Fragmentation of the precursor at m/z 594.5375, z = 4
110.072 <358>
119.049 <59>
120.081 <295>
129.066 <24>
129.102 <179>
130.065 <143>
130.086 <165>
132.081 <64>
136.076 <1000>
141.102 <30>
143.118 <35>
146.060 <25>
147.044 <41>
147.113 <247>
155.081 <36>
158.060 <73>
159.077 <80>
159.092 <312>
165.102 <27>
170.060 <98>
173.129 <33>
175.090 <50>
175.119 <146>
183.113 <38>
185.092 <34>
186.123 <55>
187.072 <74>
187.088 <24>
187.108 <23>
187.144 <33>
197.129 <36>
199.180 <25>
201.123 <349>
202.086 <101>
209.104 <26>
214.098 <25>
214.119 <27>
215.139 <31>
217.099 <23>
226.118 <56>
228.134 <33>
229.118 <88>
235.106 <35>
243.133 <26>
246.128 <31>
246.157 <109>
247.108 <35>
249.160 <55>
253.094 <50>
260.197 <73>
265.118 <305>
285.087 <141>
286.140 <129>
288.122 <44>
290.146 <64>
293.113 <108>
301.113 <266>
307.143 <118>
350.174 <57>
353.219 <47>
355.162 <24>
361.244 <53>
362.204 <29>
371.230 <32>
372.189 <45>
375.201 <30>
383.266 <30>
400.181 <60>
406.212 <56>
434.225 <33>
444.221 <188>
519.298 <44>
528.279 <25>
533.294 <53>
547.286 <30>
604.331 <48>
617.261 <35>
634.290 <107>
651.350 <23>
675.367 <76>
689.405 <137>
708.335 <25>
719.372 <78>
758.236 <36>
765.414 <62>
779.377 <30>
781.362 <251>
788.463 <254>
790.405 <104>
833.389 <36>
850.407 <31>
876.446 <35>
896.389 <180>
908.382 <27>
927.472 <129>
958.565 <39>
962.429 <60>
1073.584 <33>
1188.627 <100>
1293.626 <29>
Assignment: YEYLDHTADVQLHAWGDTLK
Confidence: 0.90
Elemental formula: C108H155N27O34; Calculated mass: 2374.1230 Da; Error: -0.9 ppm; Share of listed intensity explained: 37%; Backbone bonds with an ion: 8 of 19; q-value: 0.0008; Protein match: Protein archease-like (LOC118262741, A0A2H1WEF7); Residues: 20-39; Species: Spodoptera frugiperda; Measured neutral mass: 2374.121 Da; Stretches of unproven order: Y1-E2, Y3-L12, G16-D17
Ion assignments: y1 147.113 | y2 260.197 | y3 361.244 | y5 533.294 | y6 719.372 | y7 790.405 | y8 927.472 | b2 293.113 | y1-H2O 129.102 | y1-NH3 130.086 | a2 265.118 | internal ADV 286.140 | immonium H 110.072 | immonium Y 136.076 | immonium W 159.092

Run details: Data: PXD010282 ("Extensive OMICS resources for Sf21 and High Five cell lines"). Organisms in this study: Spodoptera frugiperda and Trichoplusia ni. Sample conditions: strain: Sf21; material: cells; extract: tryptic peptides, high pH reversed-phase prefractionated; method: MaxQuant Andromeda peak list, HCD FTMS. Protease: trypsin. The software merged each recognised isotope cluster into one peak at charge 1.